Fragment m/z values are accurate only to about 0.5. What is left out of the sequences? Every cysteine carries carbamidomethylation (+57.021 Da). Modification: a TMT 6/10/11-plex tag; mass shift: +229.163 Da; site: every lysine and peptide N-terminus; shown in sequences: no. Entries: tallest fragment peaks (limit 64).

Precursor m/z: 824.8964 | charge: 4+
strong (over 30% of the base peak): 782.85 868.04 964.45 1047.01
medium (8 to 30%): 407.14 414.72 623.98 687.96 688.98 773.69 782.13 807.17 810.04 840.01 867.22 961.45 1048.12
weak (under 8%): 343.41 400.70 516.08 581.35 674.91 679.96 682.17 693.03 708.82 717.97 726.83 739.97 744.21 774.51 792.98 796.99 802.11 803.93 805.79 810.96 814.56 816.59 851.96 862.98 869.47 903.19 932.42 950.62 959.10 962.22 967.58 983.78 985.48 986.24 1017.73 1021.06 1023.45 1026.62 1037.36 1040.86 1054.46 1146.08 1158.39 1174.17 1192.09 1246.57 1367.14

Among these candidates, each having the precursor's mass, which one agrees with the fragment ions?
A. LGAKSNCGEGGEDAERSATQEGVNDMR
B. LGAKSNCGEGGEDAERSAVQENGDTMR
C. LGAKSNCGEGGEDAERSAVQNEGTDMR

B, which is LGAKSNCGEGGEDAERSAVQENGDTMR. The matched b and y ions number 20 for A, 24 for B and 22 for C.

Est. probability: 99%
Fragment assignments: b1 at 343.41, y3 at 407.14, b4++ at 414.72, b8++ at 623.98, y14-H2O++ or y14-NH3++ at 773.69, y14++ at 782.85, b12++ at 810.04, y15++ at 840.01, b13++ at 867.22, b14++ at 903.19, y8-H2O at 932.42, y18++ at 961.45, b24+++ at 964.45, b15++ at 967.58, y20++ at 1054.46, b19++ at 1174.17, b8 at 1246.57